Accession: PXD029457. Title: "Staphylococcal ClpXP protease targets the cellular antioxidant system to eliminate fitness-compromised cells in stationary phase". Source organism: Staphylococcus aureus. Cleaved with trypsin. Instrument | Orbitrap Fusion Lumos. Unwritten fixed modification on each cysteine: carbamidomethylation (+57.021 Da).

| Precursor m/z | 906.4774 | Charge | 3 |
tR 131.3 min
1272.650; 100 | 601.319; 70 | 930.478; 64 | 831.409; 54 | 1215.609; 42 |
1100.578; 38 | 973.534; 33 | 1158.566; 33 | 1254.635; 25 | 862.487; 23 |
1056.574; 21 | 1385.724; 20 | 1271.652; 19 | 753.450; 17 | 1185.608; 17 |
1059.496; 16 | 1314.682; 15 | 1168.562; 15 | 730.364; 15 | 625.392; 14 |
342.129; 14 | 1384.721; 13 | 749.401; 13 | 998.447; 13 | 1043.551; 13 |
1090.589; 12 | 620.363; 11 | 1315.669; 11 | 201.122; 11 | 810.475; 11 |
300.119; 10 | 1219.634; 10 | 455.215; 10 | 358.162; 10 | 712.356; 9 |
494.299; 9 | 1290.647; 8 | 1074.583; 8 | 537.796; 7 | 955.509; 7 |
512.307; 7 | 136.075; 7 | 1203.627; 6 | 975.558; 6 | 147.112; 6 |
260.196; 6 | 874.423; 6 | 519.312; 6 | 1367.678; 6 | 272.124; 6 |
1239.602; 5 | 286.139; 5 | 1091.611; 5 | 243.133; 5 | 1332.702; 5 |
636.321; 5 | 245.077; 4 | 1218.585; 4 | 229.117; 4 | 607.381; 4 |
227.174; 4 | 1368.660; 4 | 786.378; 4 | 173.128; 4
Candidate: TPISLLQGYTESIVDGIVTEPDEIK
Conf.: 98%
Could also be: none
Modified residues: none
Chemical formula: C121H197N27O43
Theoretical neutral mass: 2716.4059 Da
Matched intensity: 68%
Backbone bonds with an ion: 17 of 24
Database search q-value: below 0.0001
Measured neutral mass: 2716.410 Da
Residues the ladder does not order: T1-L5, G16-I17, P21-E23
Assigned peaks:
1272.650; 100 b12-H2O | 601.319; 70 y5 | 930.478; 64 y8 | 831.409; 54 y7 | 1215.609; 42 y11 |
1100.578; 38 y10 | 973.534; 33 b9 | 1158.566; 33 unknown | 1254.635; 25 unknown | 862.487; 23 unknown |
1056.574; 21 b10-H2O | 1385.724; 20 b13-H2O | 1271.652; 19 unknown | 753.450; 17 b7 | 1185.608; 17 b11-H2O |
1059.496; 16 unknown | 1314.682; 15 y12 | 1168.562; 15 unknown | 730.364; 15 y6 | 625.392; 14 b6 |
342.129; 14 int EPD | 1384.721; 13 unknown | 749.401; 13 unknown | 998.447; 13 unknown | 1043.551; 13 unknown |
1090.589; 12 unknown | 620.363; 11 unknown | 1315.669; 11 unknown | 201.122; 11 int IS | 810.475; 11 b8 |
300.119; 10 unknown | 1219.634; 10 unknown | 455.215; 10 int PDEI | 358.162; 10 int DEI | 712.356; 9 y6-H2O |
494.299; 9 b5-H2O | 1290.647; 8 b12 | 1074.583; 8 b10 | 537.796; 7 unknown | 955.509; 7 unknown |
512.307; 7 b5 | 136.075; 7 imm. Y | 1203.627; 6 b11 | 975.558; 6 unknown | 147.112; 6 y1 |
260.196; 6 y2 | 874.423; 6 unknown | 519.312; 6 unknown | 1367.678; 6 unknown | 272.124; 6 int VDG |
1239.602; 5 unknown | 286.139; 5 int DGI | 1091.611; 5 unknown | 243.133; 5 int EI | 1332.702; 5 unknown |
636.321; 5 unknown | 245.077; 4 int DE | 1218.585; 4 unknown | 229.117; 4 unknown | 607.381; 4 b6-H2O |
227.174; 4 int LL | 1368.660; 4 unknown | 786.378; 4 unknown | 173.128; 4 int IS-CO